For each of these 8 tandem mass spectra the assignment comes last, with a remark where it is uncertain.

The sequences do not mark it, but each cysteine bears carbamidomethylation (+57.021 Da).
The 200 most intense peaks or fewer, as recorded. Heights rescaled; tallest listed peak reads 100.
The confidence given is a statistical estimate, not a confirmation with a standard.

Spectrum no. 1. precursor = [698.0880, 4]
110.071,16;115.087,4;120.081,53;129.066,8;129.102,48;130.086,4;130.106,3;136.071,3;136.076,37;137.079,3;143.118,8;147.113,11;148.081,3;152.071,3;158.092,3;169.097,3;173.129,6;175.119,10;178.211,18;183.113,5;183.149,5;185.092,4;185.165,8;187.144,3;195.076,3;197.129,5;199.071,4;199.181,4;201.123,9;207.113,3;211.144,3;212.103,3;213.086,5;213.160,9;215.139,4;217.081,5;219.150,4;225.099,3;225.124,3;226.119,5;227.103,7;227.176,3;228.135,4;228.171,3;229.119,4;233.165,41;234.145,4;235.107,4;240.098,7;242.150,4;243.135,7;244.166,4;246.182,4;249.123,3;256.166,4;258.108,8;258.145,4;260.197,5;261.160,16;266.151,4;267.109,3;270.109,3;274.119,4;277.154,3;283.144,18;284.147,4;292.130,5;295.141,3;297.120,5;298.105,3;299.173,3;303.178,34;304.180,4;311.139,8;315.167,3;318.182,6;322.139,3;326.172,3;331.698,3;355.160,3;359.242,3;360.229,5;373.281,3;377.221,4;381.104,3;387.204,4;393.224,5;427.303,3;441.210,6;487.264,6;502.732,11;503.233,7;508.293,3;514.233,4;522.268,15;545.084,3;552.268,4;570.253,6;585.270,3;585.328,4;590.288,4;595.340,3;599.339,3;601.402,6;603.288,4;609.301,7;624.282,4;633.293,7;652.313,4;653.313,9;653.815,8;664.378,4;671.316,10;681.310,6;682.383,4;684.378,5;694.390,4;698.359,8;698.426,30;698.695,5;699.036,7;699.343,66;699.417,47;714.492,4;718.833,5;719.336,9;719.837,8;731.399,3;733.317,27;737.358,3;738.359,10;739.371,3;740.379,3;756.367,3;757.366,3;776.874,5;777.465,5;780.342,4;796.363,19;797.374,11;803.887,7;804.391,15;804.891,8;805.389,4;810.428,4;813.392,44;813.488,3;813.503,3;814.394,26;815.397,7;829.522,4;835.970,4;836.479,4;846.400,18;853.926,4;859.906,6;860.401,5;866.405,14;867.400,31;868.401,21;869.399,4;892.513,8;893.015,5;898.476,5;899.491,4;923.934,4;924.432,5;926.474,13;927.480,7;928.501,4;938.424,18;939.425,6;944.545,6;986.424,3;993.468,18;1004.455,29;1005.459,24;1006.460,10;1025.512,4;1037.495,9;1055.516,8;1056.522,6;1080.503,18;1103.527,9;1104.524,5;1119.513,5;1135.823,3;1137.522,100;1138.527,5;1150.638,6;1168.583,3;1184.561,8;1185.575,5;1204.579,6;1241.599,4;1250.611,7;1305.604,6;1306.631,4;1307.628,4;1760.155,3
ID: unassigned

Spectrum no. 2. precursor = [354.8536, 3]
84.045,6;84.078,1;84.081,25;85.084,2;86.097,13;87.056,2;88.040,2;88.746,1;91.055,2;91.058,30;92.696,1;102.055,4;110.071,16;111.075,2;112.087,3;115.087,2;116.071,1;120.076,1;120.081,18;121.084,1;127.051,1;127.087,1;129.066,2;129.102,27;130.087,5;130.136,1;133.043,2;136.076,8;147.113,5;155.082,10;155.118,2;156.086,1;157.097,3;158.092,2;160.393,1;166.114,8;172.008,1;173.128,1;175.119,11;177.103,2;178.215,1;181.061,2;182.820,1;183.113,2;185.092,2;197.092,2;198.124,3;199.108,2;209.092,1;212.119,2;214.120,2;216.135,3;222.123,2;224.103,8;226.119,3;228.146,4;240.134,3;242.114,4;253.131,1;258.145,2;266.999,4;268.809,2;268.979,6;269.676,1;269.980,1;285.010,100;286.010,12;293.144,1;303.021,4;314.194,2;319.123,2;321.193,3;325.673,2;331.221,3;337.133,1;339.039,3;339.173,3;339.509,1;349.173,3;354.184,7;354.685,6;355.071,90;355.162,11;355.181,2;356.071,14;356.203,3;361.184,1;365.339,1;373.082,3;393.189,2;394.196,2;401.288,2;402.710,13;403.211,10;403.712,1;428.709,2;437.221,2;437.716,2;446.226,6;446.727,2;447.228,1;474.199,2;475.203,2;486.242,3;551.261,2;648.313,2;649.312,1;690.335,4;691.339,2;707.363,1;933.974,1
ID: unassigned

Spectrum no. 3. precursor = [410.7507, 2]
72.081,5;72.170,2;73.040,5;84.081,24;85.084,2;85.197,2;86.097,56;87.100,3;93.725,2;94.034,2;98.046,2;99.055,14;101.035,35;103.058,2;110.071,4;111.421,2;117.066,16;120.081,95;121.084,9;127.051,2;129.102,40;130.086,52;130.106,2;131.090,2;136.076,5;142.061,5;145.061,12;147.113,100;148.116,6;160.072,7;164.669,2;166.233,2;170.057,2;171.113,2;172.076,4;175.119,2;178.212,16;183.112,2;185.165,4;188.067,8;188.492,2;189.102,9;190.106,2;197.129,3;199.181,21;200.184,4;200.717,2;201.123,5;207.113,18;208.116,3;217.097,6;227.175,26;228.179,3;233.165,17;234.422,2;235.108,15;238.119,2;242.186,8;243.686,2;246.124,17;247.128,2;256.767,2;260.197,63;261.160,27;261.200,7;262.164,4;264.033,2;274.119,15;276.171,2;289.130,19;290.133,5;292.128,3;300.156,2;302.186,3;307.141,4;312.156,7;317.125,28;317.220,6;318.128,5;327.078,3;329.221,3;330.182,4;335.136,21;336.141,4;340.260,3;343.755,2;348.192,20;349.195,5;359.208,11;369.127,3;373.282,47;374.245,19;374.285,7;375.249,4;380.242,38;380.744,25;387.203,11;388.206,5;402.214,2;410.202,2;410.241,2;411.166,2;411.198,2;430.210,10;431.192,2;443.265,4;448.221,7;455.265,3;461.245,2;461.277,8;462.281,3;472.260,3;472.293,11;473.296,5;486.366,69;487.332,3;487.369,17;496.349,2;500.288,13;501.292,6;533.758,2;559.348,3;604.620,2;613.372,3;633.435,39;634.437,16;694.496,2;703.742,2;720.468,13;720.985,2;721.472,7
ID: [+42.0106]-GSFLLIK via the M+1 peak
Reliability: probable
Modified residues: acetylation on the N-terminus
Share of listed intensity explained: 63%
Order not shown by the fragments: none
Assigned peaks: 84.081 immonium K-17; 85.084 immonium K-17 M+1; 86.097 immonium L/I; 87.100 immonium L/I M+1; 120.081 immonium F; 121.084 immonium F M+1; 129.102 y1-18; 130.086 y1-17; 130.106 y1-18 M+1; 131.090 y1-17 M+1; 147.113 y1; 148.116 y1 M+1; 199.181 int. LL-28; 200.184 int. LL-28 M+1; 207.113 int. SF-28; 208.116 int. SF-28 M+1; 217.097 int. SF-18; 227.175 int. LL; 228.179 int. LL M+1; 233.165 int. FL-28; 235.108 int. SF; 242.186 y2-18; 243.686 y4^2; 260.197 y2; 261.160 int. FL; 261.200 y2 M+1; 262.164 int. FL M+1; 317.220 y5^2; 330.182 int. SFL-18; 340.260 int. LLI; 348.192 int. SFL; 349.195 int. SFL M+1; 373.282 y3; 374.245 int. FLL; 374.285 y3 M+1; 375.249 int. FLL M+1; 461.277 int. SFLL; 462.281 int. SFLL M+1; 486.366 y4; 487.332 int. FLLI; 487.369 y4 M+1; 633.435 y5; 634.437 y5 M+1; 720.468 y6; 721.472 y6 M+1

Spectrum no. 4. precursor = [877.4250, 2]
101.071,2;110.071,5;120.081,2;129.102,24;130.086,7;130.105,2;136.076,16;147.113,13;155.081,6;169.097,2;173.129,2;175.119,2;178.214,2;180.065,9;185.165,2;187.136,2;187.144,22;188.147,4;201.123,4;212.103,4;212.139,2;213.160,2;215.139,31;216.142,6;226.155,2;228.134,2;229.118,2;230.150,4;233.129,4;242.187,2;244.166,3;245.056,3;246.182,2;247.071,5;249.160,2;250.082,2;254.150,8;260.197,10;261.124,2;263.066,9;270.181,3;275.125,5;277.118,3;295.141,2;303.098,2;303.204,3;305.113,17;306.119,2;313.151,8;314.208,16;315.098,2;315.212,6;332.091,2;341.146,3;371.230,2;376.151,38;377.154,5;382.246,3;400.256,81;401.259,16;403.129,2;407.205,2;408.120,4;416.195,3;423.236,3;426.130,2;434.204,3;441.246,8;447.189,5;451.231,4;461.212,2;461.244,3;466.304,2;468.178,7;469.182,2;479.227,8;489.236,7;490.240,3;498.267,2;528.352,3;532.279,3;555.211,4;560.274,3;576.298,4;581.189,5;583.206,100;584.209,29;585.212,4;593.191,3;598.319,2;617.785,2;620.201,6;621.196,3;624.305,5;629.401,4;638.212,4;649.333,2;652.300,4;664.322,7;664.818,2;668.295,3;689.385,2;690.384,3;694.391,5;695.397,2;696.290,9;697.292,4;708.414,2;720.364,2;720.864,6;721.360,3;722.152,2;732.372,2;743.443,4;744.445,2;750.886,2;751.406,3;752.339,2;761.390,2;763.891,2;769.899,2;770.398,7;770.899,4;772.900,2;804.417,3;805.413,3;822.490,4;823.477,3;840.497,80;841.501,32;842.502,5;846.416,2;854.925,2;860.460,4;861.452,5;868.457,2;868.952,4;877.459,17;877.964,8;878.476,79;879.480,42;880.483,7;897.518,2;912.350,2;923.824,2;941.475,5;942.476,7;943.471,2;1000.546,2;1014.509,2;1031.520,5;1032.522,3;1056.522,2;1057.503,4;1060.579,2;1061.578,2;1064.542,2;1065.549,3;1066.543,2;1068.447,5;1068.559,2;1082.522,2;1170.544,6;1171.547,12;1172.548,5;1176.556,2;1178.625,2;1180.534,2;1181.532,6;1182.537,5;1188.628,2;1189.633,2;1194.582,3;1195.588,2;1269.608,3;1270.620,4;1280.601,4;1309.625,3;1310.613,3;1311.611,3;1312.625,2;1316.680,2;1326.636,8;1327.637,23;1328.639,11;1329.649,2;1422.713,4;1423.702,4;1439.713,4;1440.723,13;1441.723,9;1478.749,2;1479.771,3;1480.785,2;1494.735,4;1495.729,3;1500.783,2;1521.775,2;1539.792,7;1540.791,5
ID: no confident match

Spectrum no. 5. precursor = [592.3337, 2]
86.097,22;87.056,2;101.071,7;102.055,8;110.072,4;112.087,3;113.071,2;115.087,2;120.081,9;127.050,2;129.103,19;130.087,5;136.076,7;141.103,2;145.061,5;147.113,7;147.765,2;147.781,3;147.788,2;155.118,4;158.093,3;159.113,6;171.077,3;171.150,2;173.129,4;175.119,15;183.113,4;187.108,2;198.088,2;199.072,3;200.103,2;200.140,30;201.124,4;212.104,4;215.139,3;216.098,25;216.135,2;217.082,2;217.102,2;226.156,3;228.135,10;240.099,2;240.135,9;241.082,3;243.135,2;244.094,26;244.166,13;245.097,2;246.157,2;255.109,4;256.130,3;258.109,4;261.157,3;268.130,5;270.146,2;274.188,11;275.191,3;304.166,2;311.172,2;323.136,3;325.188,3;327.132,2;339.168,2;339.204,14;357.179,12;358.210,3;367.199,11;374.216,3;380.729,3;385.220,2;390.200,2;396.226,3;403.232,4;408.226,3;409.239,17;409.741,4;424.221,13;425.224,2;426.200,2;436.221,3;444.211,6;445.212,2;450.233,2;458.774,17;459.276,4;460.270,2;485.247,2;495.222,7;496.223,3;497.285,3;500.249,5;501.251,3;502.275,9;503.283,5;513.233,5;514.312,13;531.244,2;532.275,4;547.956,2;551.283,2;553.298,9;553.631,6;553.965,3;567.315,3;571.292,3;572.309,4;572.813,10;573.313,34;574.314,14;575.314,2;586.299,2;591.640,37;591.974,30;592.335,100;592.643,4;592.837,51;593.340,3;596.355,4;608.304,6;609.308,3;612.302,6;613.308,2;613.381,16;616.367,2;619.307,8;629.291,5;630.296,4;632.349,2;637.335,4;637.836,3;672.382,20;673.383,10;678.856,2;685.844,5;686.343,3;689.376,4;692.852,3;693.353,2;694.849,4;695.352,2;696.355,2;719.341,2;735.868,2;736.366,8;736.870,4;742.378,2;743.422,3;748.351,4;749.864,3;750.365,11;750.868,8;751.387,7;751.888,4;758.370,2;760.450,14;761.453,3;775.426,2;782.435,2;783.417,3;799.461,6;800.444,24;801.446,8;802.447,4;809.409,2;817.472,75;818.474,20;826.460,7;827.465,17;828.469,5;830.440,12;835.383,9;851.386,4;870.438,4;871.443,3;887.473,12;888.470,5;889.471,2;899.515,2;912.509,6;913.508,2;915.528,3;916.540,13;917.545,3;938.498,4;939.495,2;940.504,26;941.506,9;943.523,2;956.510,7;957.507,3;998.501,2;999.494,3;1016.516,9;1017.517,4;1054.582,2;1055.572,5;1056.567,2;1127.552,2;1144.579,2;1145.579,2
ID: [-18.0106]-EGVVGFVRNPK
Reliability: secure
Modified residues: cyclisation to pyroglutamate on the N-terminus
Precursor error: +1.6 ppm
Share of listed intensity explained: 42%
Order not shown by the fragments: E1-V3
Assigned peaks: 87.056 immonium N; 102.055 immonium E; 112.087 immonium R-17; 120.081 immonium F; 129.103 y1-18; 130.087 y1-17; 147.113 y1; 226.156 y2-18; 240.135 a3; 244.166 y2; 268.130 b3; 304.166 int. VGF; 339.204 a4; 358.210 y3; 367.199 b4; 380.729 y6^2; 396.226 a5; 403.232 int. VVGF; 409.239 y7^2; 409.741 y7^2 M+1; 424.221 b5; 425.224 b5 M+1; 458.774 y8^2; 459.276 y8^2 M+1; 460.270 int. GFVR; 497.285 y4-17; 514.312 y4; 571.292 b6; 592.335 parent^2; 592.837 parent^2 M+1; 593.340 parent^2 M+2; 596.355 y5-17; 613.381 y5; 743.422 y6-17; 760.450 y6; 761.453 y6 M+1; 800.444 y7-17; 801.446 y7-17 M+1; 802.447 y7-17 M+2; 817.472 y7; 818.474 y7 M+1; 826.460 b8; 899.515 y8-17; 912.509 a9; 913.508 a9 M+1; 916.540 y8; 917.545 y8 M+1; 940.504 b9; 941.506 b9 M+1

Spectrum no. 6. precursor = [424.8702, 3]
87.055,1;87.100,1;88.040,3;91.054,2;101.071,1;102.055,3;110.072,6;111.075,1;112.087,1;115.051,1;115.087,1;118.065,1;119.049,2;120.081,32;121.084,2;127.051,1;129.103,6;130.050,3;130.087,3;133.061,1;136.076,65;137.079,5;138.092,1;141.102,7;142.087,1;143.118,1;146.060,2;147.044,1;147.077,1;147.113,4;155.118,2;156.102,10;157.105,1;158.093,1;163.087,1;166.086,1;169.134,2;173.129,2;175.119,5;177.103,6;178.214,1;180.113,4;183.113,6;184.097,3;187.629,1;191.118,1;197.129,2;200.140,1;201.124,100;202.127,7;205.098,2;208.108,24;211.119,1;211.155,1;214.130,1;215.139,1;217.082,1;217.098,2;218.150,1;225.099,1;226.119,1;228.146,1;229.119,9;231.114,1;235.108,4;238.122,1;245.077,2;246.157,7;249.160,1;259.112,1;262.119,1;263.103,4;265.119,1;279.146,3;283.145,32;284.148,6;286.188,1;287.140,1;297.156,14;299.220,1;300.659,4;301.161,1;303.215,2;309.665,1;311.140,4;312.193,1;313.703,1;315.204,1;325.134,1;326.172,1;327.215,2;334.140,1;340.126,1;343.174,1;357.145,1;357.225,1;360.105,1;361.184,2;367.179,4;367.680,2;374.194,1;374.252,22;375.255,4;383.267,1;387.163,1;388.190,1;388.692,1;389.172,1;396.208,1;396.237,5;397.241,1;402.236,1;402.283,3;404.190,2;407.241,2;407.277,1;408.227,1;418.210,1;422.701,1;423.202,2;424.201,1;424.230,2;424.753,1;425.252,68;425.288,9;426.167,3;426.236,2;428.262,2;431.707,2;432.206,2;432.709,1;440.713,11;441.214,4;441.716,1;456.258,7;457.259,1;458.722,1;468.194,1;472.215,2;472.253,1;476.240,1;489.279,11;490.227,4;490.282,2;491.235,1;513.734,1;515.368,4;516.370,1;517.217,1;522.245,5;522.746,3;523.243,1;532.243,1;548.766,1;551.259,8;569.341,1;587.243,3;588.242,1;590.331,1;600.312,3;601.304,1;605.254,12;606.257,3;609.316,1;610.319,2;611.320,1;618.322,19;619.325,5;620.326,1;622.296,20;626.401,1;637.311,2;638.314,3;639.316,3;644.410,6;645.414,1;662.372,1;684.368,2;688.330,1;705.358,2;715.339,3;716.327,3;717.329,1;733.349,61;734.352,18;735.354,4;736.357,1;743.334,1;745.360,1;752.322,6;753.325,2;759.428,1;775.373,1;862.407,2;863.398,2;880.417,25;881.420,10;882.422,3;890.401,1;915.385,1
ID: DIYFN[+0.9840]EDARK via the M+1 peak
Reliability: secure
Modified residues: deamidation on N5
Share of listed intensity explained: 59%
Order not shown by the fragments: D1-I2
Assigned peaks: 88.040 a1; 102.055 immonium E; 112.087 immonium R-17; 120.081 immonium F; 121.084 immonium F M+1; 129.103 y1-18; 130.087 y1-17; 136.076 immonium Y; 137.079 immonium Y M+1; 147.113 y1; 187.629 y3^2; 201.124 a2; 202.127 a2 M+1; 217.082 int. N[+0.9840]E-28; 228.146 int. AR; 229.119 b2; 235.108 int. FN[+0.9840]-28; 245.077 int. N[+0.9840]E; 263.103 int. FN[+0.9840]; 283.145 int. YF-28; 284.148 int. YF-28 M+1; 286.188 y2-17; 300.659 y5-18^2; 301.161 y5-18^2 M+1; 303.215 y2; 309.665 y5^2; 311.140 int. YF; 343.174 int. DAR; 357.225 y3-17; 360.105 int. N[+0.9840]ED; 367.179 y6^2; 367.680 y6^2 M+1; 374.252 y3; 375.255 y3 M+1; 424.230 int. IYF; 426.167 int. YFN[+0.9840]; 431.707 y7-18^2; 432.206 y7-18^2 M+1; 432.709 y7-18^2 M+2; 440.713 y7^2; 441.214 y7^2 M+1; 441.716 y7^2 M+2; 472.215 int. EDAR; 472.253 y4-17; 489.279 y4; 490.282 y4 M+1; 513.734 y8-17^2; 522.245 y8^2; 522.746 y8^2 M+1; 523.243 y8^2 M+2; 600.312 y5-18; 618.322 y5; 619.325 y5 M+1; 620.326 y5 M+2; 715.339 y6-18; 716.327 y6-17; 717.329 y6-17 M+1; 733.349 y6; 734.352 y6 M+1; 735.354 y6 M+2; 736.357 y6 M+3; 862.407 y7-18; 863.398 y7-17; 880.417 y7; 881.420 y7 M+1; 882.422 y7 M+2

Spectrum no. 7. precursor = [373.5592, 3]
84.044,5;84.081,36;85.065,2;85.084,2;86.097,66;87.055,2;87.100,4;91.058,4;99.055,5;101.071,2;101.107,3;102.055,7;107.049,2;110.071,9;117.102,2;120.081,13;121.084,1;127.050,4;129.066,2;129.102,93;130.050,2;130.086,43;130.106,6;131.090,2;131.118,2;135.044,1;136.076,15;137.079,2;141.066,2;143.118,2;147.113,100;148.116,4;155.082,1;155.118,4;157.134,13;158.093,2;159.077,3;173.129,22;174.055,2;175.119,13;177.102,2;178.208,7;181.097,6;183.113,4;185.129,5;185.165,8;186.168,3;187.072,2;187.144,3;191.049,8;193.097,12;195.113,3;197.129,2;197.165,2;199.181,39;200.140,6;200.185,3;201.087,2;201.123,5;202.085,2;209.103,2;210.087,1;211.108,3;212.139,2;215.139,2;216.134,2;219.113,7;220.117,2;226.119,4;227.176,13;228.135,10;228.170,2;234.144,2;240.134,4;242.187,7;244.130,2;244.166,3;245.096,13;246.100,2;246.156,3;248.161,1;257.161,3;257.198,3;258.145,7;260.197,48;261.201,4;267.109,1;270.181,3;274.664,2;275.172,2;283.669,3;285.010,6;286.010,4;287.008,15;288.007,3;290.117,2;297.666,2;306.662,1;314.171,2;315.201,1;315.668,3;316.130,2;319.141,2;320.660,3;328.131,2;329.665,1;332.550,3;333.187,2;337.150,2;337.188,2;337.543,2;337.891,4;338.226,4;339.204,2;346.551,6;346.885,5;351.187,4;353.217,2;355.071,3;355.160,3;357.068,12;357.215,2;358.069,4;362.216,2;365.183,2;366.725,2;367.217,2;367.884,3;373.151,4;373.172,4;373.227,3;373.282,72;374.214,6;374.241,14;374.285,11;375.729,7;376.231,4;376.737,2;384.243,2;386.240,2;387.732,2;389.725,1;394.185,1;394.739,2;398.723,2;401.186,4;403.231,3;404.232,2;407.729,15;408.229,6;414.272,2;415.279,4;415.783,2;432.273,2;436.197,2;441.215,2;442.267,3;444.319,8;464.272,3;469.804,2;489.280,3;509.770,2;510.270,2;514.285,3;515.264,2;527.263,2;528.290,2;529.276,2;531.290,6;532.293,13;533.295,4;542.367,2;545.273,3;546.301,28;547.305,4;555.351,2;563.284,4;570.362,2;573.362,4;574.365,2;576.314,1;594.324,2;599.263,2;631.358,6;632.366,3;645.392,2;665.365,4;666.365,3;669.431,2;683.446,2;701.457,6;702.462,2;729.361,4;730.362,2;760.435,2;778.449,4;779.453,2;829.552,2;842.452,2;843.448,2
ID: [+42.0106]-M[+15.9949]VKKEAIIK via the M+1 peak
Reliability: probable
Modified residues: acetylation on the N-terminus and oxidation on M1
Share of listed intensity explained: 39%
Order not shown by the fragments: M1-V2
Assigned peaks: 84.044 immonium E-18; 84.081 immonium K-17; 85.084 immonium K-17 M+1; 86.097 immonium L/I; 87.100 immonium L/I M+1; 101.107 immonium K; 102.055 immonium E; 129.102 y1-18; 130.086 y1-17; 130.106 y1-18 M+1; 131.090 y1-17 M+1; 147.113 y1; 148.116 y1 M+1; 187.144 y3^2; 242.187 y2-18; 260.197 y2; 261.201 y2 M+1; 314.171 int. EAI; 353.217 b3-64; 373.227 parent^3; 386.240 int. KKE; 415.279 y7^2; 415.783 y7^2 M+1; 442.267 int. KEAI; 444.319 y4; 528.290 b4-17; 555.351 y5-18; 573.362 y5; 574.365 y5 M+1; 683.446 y6-18; 701.457 y6; 702.462 y6 M+1; 829.552 y7

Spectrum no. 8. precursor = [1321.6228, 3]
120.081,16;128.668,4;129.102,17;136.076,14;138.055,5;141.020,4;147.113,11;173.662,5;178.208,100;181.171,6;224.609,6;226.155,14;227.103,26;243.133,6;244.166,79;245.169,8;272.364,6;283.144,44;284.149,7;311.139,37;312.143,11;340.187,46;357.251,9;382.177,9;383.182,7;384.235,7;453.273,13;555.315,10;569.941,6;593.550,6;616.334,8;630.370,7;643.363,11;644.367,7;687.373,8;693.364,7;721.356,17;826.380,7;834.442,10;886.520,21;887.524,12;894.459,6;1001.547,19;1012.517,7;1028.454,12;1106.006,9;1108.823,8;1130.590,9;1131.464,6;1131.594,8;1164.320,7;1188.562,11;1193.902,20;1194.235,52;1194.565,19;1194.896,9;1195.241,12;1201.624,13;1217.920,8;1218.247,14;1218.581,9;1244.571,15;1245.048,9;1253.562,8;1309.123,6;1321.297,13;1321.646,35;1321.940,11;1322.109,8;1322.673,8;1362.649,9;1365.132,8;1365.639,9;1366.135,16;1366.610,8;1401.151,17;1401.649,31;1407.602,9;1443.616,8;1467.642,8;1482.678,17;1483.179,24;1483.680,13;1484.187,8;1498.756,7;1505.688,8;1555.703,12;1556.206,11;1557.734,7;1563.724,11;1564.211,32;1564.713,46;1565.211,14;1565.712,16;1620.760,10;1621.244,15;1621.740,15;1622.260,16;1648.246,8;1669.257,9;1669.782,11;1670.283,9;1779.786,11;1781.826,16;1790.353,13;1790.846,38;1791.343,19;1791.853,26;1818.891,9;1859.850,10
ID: FYAPELLYYANKYN[+0.9840]GVFQECCQAEDKGACLLPK via the M+2 peak
Reliability: uncertain
Also possible: FYAPELLYYANKYNGVFQECCQ[+0.9840]AEDKGACLLPK via the M+2 peak (outside chance); FYAPELLYYANKYNGVFQ[+0.9840]ECCQAEDKGACLLPK via the M+2 peak (outside chance)
Assigned peaks (top candidate): 120.081 immonium F; 129.102 y1-18; 136.076 immonium Y; 147.113 y1; 226.155 y2-18; 227.103 int. PE; 243.133 int. EL; 244.166 y2; 245.169 y2 M+1; 283.144 a2; 284.149 a2 M+1; 311.139 b2; 312.143 b2 M+1; 340.187 int. PEL; 357.251 y3; 382.177 b3; 453.273 int. PELL; 616.334 int. PELLY; 630.370 y5; 693.364 a6; 721.356 b6; 834.442 b7; 886.520 y8; 887.524 y8 M+1; 1001.547 y9; 1130.590 y10; 1131.594 y10 M+1; 1193.902 y30^3; 1194.235 y30^3 M+1; 1194.565 y30^3 M+2; 1194.896 y30^3 M+3; 1201.624 y11; 1244.571 y21^2; 1401.151 y24^2; 1401.649 y24^2 M+1; 1407.602 b23-17^2; 1482.678 y25^2; 1483.179 y25^2 M+1; 1483.680 y25^2 M+2; 1484.187 y25^2 M+3; 1555.703 y26-17^2; 1556.206 y26-17^2 M+1; 1564.211 y26^2; 1564.713 y26^2 M+1; 1565.211 y26^2 M+2; 1565.712 y26^2 M+3; 1620.760 y27^2; 1621.244 y27^2 M+1; 1621.740 y27^2 M+2; 1622.260 y27^2 M+3; 1781.826 y30-17^2; 1790.353 y30^2; 1790.846 b15-18; 1791.853 b15-18 M+1

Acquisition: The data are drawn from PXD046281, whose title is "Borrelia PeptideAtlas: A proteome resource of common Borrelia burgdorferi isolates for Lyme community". The origin of the sample is Borreliella burgdorferi.